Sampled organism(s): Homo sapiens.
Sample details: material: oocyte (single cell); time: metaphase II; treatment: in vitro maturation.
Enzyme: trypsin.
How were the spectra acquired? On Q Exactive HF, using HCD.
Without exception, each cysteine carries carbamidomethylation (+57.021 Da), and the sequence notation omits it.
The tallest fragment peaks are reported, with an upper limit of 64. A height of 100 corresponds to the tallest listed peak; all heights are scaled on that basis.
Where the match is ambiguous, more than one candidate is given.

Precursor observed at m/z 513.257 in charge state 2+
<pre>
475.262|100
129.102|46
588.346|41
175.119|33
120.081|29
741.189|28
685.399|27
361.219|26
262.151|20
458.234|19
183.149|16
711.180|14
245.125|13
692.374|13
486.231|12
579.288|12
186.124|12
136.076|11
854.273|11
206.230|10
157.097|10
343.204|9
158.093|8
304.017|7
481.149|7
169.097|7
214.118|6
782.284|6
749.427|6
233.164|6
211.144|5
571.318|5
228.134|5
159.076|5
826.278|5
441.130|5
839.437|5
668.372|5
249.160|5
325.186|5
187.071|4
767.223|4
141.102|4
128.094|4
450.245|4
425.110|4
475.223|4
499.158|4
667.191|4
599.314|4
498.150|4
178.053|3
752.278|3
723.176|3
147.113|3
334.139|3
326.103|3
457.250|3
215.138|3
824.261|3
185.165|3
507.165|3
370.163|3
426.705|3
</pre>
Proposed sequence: DAFLEQFR, 98%
Mods: none
Monoisotopic mass: 1024.4978 Da
Matched intensity: 17%
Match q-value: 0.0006
Source protein: Tubulin gamma-2 chain (TUBG2, Q9NRH3)
Position in protein: 402-409
Protein's organism: Homo sapiens
Precursor neutral mass: 1024.499 Da
Residues the ladder does not order: D1-A2, Q6-F7
Assigned peaks:
<pre>
475.262|100 <none>
129.102|46 <none>
588.346|41 <none>
175.119|33 <y1>
120.081|29 <imm(F)>
741.189|28 <none>
685.399|27 <none>
361.219|26 <none>
262.151|20 <none>
458.234|19 <none>
183.149|16 <none>
711.180|14 <none>
245.125|13 <none>
692.374|13 <y5>
486.231|12 <none>
579.288|12 <y4>
186.124|12 <none>
136.076|11 <none>
854.273|11 <none>
206.230|10 <none>
157.097|10 <none>
343.204|9 <none>
158.093|8 <y1-NH3>
304.017|7 <none>
481.149|7 <none>
169.097|7 <none>
214.118|6 <none>
782.284|6 <none>
749.427|6 <none>
233.164|6 <none>
211.144|5 <none>
571.318|5 <none>
228.134|5 <none>
159.076|5 <a2>
826.278|5 <none>
441.130|5 <none>
839.437|5 <y6>
668.372|5 <none>
249.160|5 <none>
325.186|5 <none>
187.071|4 <b2>
767.223|4 <none>
141.102|4 <none>
128.094|4 <none>
450.245|4 <y3>
425.110|4 <none>
475.223|4 <none>
499.158|4 <none>
667.191|4 <none>
599.314|4 <none>
498.150|4 <none>
178.053|3 <none>
752.278|3 <none>
723.176|3 <none>
147.113|3 <none>
334.139|3 <b3>
326.103|3 <none>
457.250|3 <none>
215.138|3 <none>
824.261|3 <none>
185.165|3 <none>
507.165|3 <none>
370.163|3 <none>
426.705|3 <none>
</pre>